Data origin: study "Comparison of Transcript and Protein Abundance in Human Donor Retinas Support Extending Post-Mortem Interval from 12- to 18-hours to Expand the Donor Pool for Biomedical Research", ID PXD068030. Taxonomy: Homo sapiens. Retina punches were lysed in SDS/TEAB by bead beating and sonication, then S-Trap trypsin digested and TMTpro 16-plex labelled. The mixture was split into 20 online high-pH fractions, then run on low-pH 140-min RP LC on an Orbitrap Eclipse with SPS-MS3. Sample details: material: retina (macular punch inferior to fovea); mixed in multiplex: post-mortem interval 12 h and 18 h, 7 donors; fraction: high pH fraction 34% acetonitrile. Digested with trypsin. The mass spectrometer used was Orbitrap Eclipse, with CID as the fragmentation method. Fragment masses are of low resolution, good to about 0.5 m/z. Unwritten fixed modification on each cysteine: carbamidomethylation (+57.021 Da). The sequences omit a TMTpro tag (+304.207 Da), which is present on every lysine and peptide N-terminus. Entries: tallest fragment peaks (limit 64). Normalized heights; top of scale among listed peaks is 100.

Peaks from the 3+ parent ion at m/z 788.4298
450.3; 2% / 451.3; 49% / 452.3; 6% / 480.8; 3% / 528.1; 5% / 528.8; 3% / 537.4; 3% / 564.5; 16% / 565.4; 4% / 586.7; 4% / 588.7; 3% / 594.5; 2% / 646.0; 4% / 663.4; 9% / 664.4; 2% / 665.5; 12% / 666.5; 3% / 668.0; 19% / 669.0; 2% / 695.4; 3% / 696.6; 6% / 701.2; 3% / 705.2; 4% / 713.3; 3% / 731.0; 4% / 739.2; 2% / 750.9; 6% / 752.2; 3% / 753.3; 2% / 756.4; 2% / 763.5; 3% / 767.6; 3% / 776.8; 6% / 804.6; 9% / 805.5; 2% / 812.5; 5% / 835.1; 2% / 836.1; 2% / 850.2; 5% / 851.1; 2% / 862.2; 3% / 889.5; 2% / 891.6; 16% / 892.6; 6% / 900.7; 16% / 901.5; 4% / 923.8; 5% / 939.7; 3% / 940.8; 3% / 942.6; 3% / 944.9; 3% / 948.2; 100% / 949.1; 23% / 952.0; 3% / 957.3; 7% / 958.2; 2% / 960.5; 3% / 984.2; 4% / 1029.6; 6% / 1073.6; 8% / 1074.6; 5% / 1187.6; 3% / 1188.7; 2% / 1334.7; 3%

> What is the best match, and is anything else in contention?
WTAPEAINFGCFTIK
How sure: 99%

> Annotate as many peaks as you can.
y1 = 451.3 | y1 isotope = 452.3 | b7++ = 537.4 | y2 = 564.5 | y2 isotope = 565.4 | y8++ = 646.0 | b3 = 663.4 | b3 isotope = 664.4 | y3 = 665.5 | y3 isotope = 666.5 | b9++ = 668.0 | y4 = 812.5 | b5 = 889.5 | b13-H2O++ = 891.6 | b13++ = 900.7 | b14-H2O++ = 948.2 | b6 = 960.5 | y6 = 1029.6 | b7 = 1073.6 | b7 isotope = 1074.6 | b8 = 1187.6 | b8 isotope = 1188.7 | b9 = 1334.7

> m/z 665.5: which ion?
The signal at m/z 665.5 corresponds to y3, namely the last 3 residues (TIK), charge 1+.

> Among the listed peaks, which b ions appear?
b3, b5, b6, b7, b8, b9 and b13.

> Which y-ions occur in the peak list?
y1, y2, y3, y4, y6 and y8.

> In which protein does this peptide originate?
Tyrosine-protein kinase Lyn (LYN, P07948), residues 409 to 423.